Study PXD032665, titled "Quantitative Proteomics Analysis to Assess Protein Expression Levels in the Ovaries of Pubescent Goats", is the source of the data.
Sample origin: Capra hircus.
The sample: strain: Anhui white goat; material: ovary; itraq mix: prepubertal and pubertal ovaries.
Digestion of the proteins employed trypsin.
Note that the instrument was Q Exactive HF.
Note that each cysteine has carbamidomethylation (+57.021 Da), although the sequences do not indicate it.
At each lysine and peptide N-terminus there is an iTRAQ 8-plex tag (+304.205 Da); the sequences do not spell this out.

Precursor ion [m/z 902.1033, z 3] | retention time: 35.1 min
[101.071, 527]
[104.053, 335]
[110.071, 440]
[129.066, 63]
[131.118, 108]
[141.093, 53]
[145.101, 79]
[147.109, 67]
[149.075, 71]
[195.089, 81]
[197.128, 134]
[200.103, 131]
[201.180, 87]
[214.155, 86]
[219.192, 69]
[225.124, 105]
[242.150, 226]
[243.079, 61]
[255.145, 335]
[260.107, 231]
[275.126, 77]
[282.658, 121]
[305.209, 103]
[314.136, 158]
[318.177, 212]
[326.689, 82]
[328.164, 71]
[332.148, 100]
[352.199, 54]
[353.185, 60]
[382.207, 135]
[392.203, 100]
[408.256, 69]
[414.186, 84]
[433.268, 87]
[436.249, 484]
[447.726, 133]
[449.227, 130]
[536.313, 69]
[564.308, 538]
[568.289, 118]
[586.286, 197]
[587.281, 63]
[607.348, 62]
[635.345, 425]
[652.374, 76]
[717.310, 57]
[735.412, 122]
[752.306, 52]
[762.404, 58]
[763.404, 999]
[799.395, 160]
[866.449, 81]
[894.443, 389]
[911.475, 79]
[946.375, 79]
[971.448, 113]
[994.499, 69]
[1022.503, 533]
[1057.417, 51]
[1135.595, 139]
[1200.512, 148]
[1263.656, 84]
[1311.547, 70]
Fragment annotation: 101.071 (Imm-Q) | 104.053 (Imm-M) | 110.071 (Imm-H) | 195.089 (HG internal) | 200.103 (QA internal) | 214.155 (QL-CO internal) | 242.150 (QL internal) | 255.145 (y2) | 260.107 (QM internal) | 275.126 (HH internal) | 305.209 (whole tag) | 332.148 (HGH internal) | 392.203 (y3) | 408.256 (a1) | 436.249 (b1) | 449.227 (y4) | 536.313 (a2) | 564.308 (b2) | 586.286 (y5) | 607.348 (a3) | 635.345 (b3) | 735.412 (a4) | 763.404 (b4) | 799.395 (y8) | 866.449 (a5) | 894.443 (b5) | 971.448 (y10) | 1022.503 (b6) | 1135.595 (b7) | 1200.512 (y13) | 1263.656 (b8) | 1311.547 (y14-NH3)
What it could be:
* MQAQMQLQLQGGDGDGGVHGHHV - 0.99
Modified residues: only the fixed ones
Backbone bonds with an ion: 15 of 22
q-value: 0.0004
From protein: Septin (SEPTIN2, A0A452G8J5)
Location: 339-361
Taxon: Capra hircus
Precursor neutral mass: 2703.288 Da
Order taken from the database: L9-Q10, G11-D13, G14-D15, G16-V18, H22-V23